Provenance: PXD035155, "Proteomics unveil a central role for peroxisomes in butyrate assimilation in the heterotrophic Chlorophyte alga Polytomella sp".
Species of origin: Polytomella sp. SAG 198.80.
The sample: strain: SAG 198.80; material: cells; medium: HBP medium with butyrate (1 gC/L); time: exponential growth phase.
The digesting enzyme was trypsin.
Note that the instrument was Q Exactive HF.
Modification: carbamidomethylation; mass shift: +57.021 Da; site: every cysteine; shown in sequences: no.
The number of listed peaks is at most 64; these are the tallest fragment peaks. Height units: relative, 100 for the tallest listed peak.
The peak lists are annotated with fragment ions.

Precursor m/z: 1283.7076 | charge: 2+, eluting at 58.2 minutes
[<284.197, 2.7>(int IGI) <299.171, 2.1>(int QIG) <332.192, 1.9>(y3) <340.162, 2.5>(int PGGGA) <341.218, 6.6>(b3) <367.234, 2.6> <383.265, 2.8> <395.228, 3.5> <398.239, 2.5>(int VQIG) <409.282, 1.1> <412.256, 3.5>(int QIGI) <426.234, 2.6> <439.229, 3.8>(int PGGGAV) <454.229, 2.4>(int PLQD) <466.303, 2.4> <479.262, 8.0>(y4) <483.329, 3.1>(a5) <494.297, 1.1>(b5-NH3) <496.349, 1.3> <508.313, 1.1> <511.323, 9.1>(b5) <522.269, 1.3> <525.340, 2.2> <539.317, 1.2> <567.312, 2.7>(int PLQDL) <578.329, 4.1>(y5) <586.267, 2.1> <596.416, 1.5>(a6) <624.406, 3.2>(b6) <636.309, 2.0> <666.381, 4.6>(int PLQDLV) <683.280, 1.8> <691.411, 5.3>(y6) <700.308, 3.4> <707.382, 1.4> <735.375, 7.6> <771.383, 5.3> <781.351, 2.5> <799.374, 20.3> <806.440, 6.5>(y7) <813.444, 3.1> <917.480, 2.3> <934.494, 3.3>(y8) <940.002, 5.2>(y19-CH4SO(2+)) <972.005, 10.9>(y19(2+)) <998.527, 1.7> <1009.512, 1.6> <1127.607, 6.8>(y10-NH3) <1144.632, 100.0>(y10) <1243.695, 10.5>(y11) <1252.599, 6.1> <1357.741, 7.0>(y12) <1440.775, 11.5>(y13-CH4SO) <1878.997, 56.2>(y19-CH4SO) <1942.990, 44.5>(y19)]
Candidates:
#1 LVQIGIPGGGAVM[Oxidation]NVPLQDLVFGQK | secure, 98%
PTMs: oxidation on M13; Molecular formula: C116H192N30O33S; Calculated mass: 2565.3989 Da; Error: +0.7 ppm; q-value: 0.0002; From protein: Enoyl reductase (ER) domain-containing protein (PPAR00522_LOCUS15430, A0A7S0VAU5); Location: 339-363